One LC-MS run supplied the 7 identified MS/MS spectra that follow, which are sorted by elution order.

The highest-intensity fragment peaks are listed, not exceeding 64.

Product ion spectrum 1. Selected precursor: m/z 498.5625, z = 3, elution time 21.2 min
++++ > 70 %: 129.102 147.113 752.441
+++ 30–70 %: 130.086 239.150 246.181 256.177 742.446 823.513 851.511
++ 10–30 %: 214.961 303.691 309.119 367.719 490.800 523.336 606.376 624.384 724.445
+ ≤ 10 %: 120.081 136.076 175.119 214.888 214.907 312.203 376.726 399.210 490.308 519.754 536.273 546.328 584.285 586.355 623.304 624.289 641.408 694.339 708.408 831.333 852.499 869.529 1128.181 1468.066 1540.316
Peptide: [-17.0265]-QSQEGSSLASHHSR (probable, 90%)
Peak assignments:
- 175.119: y1
- 309.119: b3-H2O
- 399.210: y3
- 519.754: y10^2+
- 536.273: y4
- 584.285: y11^2+
- 623.304: y5
- 694.339: y6
Likely co-fragmented peptide: VRPVATQVK (2+), giving y1 147.113, y2 246.181, b2 256.177, b5 523.336, y5 546.328, b6 624.384, y7 742.446, b7 752.441, b8 851.511

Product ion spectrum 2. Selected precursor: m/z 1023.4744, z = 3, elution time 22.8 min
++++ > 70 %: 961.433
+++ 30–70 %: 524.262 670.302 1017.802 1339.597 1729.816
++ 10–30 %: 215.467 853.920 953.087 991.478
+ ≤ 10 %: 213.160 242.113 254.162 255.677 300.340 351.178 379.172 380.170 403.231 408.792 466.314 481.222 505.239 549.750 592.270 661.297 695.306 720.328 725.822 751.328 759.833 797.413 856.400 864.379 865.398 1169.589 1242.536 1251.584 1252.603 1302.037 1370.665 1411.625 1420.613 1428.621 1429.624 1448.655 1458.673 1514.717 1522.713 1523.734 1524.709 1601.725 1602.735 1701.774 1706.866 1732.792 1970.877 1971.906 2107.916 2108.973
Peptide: LVPRPGSGSSSGSSNSGSQPGSHPGSQSGSGER (probable, 90%)
Peak assignments:
- 213.160: b2
- 242.113: int PGS
- 254.162: int PR
- 379.172: int PGSH
- 466.314: b4
- 481.222: y10^2+
- 505.239: y5
- 549.750: y11^2+
- 592.270: y6
- 661.297: y14-H2O^2+
- 670.302: y14^2+
- 720.328: y7
- 725.822: y15-NH3^2+
- 856.400: b19-H2O^2+
- 864.379: y9
- 865.398: b19^2+
- 961.433: y10
- 1017.802: parent-NH3^3+
- 1169.589: b13
- 1242.536: y13
- 1302.037: y29^2+
- 1339.597: y14
- 1370.665: b15
- 1428.621: y31^2+
- 1514.717: b17
- 1601.725: b18
- 1602.735: b18 isotope
- 1729.816: b19
- 1970.877: b22

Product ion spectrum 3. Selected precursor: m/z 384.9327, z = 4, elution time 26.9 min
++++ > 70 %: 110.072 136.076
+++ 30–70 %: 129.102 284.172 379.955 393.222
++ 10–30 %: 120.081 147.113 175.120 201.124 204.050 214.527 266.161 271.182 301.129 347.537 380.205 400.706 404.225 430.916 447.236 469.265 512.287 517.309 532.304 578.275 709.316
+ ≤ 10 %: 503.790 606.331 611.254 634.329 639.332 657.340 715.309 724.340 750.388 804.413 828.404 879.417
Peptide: NKDHYGIMMYHK (secure, 99%)
Peak assignments:
- 110.072: immonium H
- 129.102: y1-H2O
- 136.076: immonium Y
- 147.113: y1
- 266.161: y2-H2O
- 284.172: y2
- 447.236: y3
- 578.275: y4
- 709.316: y5
- 715.309: b6
- 828.404: b7
- 879.417: y7

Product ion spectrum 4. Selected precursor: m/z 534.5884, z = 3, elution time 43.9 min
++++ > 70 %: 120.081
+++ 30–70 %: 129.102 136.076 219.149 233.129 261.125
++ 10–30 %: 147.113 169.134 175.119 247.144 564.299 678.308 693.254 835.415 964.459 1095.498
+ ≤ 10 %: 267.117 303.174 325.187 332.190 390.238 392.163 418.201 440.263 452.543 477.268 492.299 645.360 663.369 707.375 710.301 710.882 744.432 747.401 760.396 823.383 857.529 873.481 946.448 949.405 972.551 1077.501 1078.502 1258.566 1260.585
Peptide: VFPYMEGDVSSKDK (secure, 99%)
Peak assignments:
- 120.081: immonium F
- 129.102: y1-H2O
- 136.076: immonium Y
- 147.113: y1
- 219.149: a2
- 233.129: int PY-CO
- 247.144: b2
- 261.125: int PY
- 332.190: y6^2+
- 390.238: y3
- 392.163: int PYM
- 452.543: y12^3+
- 477.268: y4
- 564.299: y5
- 645.360: y6-H2O
- 663.369: y6
- 678.308: y12^2+
- 693.254: int PYMEGD
- 835.415: y8
- 946.448: y9-H2O
- 964.459: y9
- 1095.498: y10
- 1258.566: y11

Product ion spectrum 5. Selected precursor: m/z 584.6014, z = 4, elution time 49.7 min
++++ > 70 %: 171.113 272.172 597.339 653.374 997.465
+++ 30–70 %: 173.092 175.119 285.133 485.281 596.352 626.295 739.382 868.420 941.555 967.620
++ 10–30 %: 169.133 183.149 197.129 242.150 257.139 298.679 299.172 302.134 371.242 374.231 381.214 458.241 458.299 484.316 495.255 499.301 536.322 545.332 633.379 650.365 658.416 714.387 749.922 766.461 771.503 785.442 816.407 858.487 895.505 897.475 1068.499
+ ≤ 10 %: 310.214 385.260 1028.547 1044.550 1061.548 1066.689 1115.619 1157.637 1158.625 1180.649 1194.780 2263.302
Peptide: AVAVLPTTHNHKVPVLISPTLK (probable, 90%)
Peak assignments:
- 171.113: b2
- 242.150: b3
- 310.214: int VLP
- 381.214: b11^3+
- 458.299: y4
- 484.316: y9^2+
- 545.332: y5
- 658.416: y6
- 771.503: y7
- 941.555: y17^2+
- 967.620: y9
- 1066.689: y10
- 1194.780: y11

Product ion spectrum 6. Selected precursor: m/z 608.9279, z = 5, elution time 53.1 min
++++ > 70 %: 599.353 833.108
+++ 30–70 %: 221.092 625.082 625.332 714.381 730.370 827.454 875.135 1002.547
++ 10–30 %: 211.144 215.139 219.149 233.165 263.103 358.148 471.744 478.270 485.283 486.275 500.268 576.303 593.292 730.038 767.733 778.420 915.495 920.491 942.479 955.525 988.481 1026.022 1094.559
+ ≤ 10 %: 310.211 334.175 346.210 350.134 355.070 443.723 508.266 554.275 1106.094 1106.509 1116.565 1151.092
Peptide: GYIPIPVIHEQNITRPAAQPSFHQAQK (probable, 90%)
Peak assignments:
- 221.092: b2
- 310.211: int IPV
- 334.175: b3
- 346.210: y3
- 471.744: y8^2+
- 485.283: int NITR
- 730.038: y19^3+
- 730.370: y19^3+ isotope
- 767.733: y20^3+
- 833.108: y22^3+
- 942.479: y8
- 1026.022: y18^2+
- 1094.559: y19^2+
- 1151.092: y20^2+

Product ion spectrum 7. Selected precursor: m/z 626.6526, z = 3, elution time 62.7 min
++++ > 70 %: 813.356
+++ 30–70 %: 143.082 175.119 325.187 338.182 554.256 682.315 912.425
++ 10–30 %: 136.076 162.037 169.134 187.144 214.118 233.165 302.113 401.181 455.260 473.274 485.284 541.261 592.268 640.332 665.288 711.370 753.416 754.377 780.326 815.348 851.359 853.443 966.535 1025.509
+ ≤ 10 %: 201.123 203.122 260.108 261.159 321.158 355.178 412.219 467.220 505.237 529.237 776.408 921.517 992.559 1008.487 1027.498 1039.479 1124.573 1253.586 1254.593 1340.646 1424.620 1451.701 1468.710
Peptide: AAAPVQSEVLVMQSEYR (secure, 99%)
Peak assignments:
- 136.076: immonium Y
- 143.082: b2
- 175.119: y1
- 214.118: b3
- 260.108: int MQ
- 321.158: y2-NH3
- 325.187: int PVQ
- 338.182: y2
- 412.219: int PVQS
- 467.220: y3
- 541.261: int PVQSE
- 554.256: y4
- 640.332: int PVQSEV
- 665.288: y5-NH3
- 682.315: y5
- 754.377: b8
- 813.356: y6
- 853.443: b9
- 912.425: y7
- 1008.487: y8-NH3
- 1025.509: y8
- 1124.573: y9
- 1340.646: y11
- 1468.710: y12

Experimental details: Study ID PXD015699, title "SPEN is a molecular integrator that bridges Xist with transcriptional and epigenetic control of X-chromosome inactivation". Material from Mus musculus was analysed. Experimental condition: material: nuclear extract; extract: GFP-trap immunoprecipitate. The digesting enzyme was trypsin. Mass spectrometer: Q Exactive HF-X. Fragmentation method: HCD.